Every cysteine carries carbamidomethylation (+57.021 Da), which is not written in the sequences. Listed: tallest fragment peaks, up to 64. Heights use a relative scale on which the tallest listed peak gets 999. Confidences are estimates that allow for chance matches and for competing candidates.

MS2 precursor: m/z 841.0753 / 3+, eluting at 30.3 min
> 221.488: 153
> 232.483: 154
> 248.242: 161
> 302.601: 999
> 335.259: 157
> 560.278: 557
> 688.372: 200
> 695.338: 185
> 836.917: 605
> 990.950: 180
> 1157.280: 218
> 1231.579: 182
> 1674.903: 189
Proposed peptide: LQAFM[Oxidation]NQPAGGNADTSTLKPSNSR
Chance of being right: 0.60
Ion assignments:
  560.278 y5
  688.372 y6 +K
  836.917 y17 2+

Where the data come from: Species: Aspergillus brasiliensis CBS 101740. The sample: strain: CBS 101740; material: conidia; treatment: untreated control; dose: 0 J/cm2. The proteins were cleaved with trypsin. Instrument: Q Exactive HF.